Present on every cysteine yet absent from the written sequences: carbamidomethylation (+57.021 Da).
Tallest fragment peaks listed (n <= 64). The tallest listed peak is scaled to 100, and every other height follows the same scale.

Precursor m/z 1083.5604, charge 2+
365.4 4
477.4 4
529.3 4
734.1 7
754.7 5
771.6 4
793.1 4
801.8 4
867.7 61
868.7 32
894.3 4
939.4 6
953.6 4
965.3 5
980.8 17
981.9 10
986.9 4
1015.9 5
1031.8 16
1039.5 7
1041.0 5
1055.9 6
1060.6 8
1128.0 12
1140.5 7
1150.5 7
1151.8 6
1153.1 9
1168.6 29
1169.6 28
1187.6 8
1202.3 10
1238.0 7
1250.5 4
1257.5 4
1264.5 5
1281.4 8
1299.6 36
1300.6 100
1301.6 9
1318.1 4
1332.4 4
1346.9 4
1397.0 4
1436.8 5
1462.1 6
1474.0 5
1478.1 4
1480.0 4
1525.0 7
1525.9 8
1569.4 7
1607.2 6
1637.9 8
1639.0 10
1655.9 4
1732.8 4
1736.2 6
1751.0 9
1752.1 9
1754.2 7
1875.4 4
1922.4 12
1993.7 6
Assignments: 867.7 [y9], 980.8 [y10], 1128.0 [y11], 1039.5 [b8], 1299.6 [b10], 1637.9 [b14], 1751.0 [b15], 1168.6 [b9-H2O], 868.7 [y9 isotope], 981.9 [y10 isotope], 1639.0 [b14 isotope], 1752.1 [b15 isotope]
Suggested sequence: [+42.0106]-ELFEEFDSFLPGAIIGIAR - 40%
Precursor neutral mass: 2165.106 Da

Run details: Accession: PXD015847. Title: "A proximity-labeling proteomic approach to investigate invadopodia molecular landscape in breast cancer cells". The biological source of the sample is Homo sapiens. Experimental condition: strain: MDA-MB-231; material: cells; extract: avidin pulldown of biotinylated proteins. Enzyme: trypsin. Which instrument? LTQ Orbitrap Velos. Fragment masses are of low resolution, good to about 0.5 m/z.